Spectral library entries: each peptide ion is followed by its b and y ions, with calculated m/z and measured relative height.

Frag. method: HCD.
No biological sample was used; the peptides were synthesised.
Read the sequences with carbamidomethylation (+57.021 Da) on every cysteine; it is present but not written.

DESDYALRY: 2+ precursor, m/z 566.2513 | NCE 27
182.081	5	y1
245.077	58	b2
332.109	7	b3
338.182	14	y2
343.187	2	y5 2+
444.217	1	y7 2+
447.136	8	b4
451.266	18	y3
522.303	37	y4
610.199	2	b5
681.236	2	b6
685.367	41	y5
800.394	31	y6
887.426	100	y7
950.421	4	b8

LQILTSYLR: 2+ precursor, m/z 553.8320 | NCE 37
175.119	18	y1
242.150	82	b2
288.203	3	y2
355.234	9	b3
451.266	4	y3
538.298	16	y4
639.346	47	y5
752.430	69	y6
865.514	100	y7
993.573	5	y8

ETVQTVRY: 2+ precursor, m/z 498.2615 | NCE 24
182.081	8	y1
231.098	15	b2
330.166	3	b3
333.682	15	y5 2+
338.182	38	y2
383.216	26	y6 2+
407.725	3	b7 2+
433.740	3	y7 2+
437.251	28	y3
458.225	4	b4
538.298	100	y4
559.272	1	b5
666.357	90	y5
765.425	41	y6
814.442	3	b7
866.473	4	y7

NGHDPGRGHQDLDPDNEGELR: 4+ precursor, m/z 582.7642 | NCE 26
175.119	6	y1
288.203	9	y2
309.131	2	b3
359.180	5	y6 2+
391.171	10	b11 3+
417.246	5	y3
424.158	35	b4
428.866	5	b12 3+
465.220	39	y8 2+
467.208	60	b13 3+
474.267	67	y4
499.559	2	b14 3+
522.733	4	y9 2+
528.740	4	b10 2+
537.901	21	b15 3+
575.916	15	b16 3+
586.253	13	b11 2+
603.310	19	y5
618.930	16	b17 3+
635.633	2	y17 3+
642.795	10	b12 2+
700.309	100	b13 2+
700.818	69	y12 2+
717.353	24	y6
806.348	27	b15 2+
832.380	8	y7
863.370	15	b16 2+
928.413	2	b9
929.432	13	y8
1044.459	2	y9

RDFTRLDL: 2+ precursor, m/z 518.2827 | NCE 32
132.102	8	y1
247.129	10	y2
272.135	12	b2
338.680	21	b5 2+
360.213	2	y3
395.222	6	b6 2+
419.204	6	b3
440.232	2	y7 2+
452.735	100	b7 2+
516.314	1	y4
520.251	8	b4
617.362	3	y5
764.430	17	y6
879.457	13	y7

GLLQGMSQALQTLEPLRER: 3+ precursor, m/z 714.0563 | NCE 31
171.113	11	b2
175.119	6	y1
284.197	10	b3
335.703	1	y5 2+
507.291	2	y8 2+
571.320	2	y9 2+
627.862	6	y10 2+
663.380	8	y11 2+
670.399	4	y5
727.410	7	y12 2+
770.926	29	y13 2+
836.446	15	y14 2+
864.957	100	y15 2+
928.986	41	y16 2+
985.528	14	y17 2+

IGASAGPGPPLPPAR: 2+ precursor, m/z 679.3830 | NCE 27
171.113	10	b2
175.119	6	y1
242.150	8	b3
329.182	8	b4
343.209	10	y3
374.229	13	y7 2+
400.219	10	b5
402.740	1	y8 2+
440.262	96	y4
451.266	26	y9 2+
457.241	10	b6
479.777	25	y10 2+
515.296	5	y11 2+
553.346	2	y5
554.293	1	b7
558.812	10	y12 2+
594.330	8	y13 2+
611.315	8	b8
622.841	9	y14 2+
650.398	12	y6
708.367	1	b9
747.451	43	y7
804.473	12	y8
901.525	100	y9
918.504	27	b11
958.547	85	y10
1015.557	2	b12
1029.584	26	y11
1116.616	14	y12
1183.647	2	b14
1187.653	3	y13
1244.675	7	y14

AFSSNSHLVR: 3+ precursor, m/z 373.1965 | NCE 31
175.119	100	y1
219.113	12	b2
262.669	29	y4 2+
274.187	41	y2
306.185	19	y5 2+
363.206	16	y6 2+
387.271	64	y3
406.722	31	y7 2+
450.238	33	y8 2+
524.330	56	y4
611.362	60	y5
725.405	45	y6
812.437	21	y7
899.469	13	y8